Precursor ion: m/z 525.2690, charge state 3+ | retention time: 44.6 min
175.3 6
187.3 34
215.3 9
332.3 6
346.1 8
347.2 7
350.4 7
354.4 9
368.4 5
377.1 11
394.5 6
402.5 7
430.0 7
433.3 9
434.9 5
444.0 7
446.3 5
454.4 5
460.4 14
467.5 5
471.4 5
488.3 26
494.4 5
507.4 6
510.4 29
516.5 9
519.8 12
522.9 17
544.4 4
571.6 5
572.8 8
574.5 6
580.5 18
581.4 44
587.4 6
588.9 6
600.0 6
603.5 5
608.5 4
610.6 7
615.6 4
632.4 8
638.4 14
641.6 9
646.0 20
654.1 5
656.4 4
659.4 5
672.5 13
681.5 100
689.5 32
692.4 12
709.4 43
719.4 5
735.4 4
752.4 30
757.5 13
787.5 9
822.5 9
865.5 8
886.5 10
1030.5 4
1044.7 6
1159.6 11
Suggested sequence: HVLC[+57.0215]QNLQAYTAR - almost certain, 99%
Modified residues: carbamidomethylation on C4
Chemical formula: C67H108N22O20S
Calculated mass: 1572.7831 Da
Precursor mass error: +1.3 ppm
Source protein: IgGFc-binding protein-like (LOC110091486, A0A6J0VEL6)
Organism: Pogona vitticeps
Measured neutral mass: 1572.785 Da
Ion assignments:
175.3 6 y1
187.3 34 n/a
215.3 9 n/a
332.3 6 b3-H2O
346.1 8 n/a
347.2 7 n/a
350.4 7 b3
354.4 9 n/a
368.4 5 n/a
377.1 11 b6^2+
394.5 6 n/a
402.5 7 n/a
430.0 7 n/a
433.3 9 b7^2+
434.9 5 n/a
444.0 7 n/a
446.3 5 n/a
454.4 5 n/a
460.4 14 n/a
467.5 5 n/a
471.4 5 n/a
488.3 26 b8-H2O^2+
494.4 5 n/a
507.4 6 n/a
510.4 29 y4
516.5 9 n/a
519.8 12 n/a
522.9 17 n/a
544.4 4 n/a
571.6 5 n/a
572.8 8 n/a
574.5 6 n/a
580.5 18 n/a
581.4 44 y5
587.4 6 n/a
588.9 6 n/a
600.0 6 n/a
603.5 5 n/a
608.5 4 n/a
610.6 7 n/a
615.6 4 n/a
632.4 8 n/a
638.4 14 b5
641.6 9 n/a
646.0 20 n/a
654.1 5 n/a
656.4 4 n/a
659.4 5 n/a
672.5 13 n/a
681.5 100 n/a
689.5 32 n/a
692.4 12 n/a
709.4 43 y6
719.4 5 n/a
735.4 4 b6-NH3
752.4 30 b6
757.5 13 n/a
787.5 9 n/a
822.5 9 y7
865.5 8 b7
886.5 10 n/a
1030.5 4 n/a
1044.7 6 n/a
1159.6 11 n/a

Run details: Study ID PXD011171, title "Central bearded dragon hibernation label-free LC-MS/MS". Organism: Pogona vitticeps. Tissue homogenized in RIPA buffer with protease inhibitors, trypsin digestion, nanoLC C18 60 min gradient, Orbitrap Fusion Lumos positive DDA, HCD with ion-trap MS2, label-free quantification, Mascot search. Proteins were digested with trypsin. These spectra were measured on Orbitrap Fusion Lumos. Fragment tolerance: 0.5 m/z.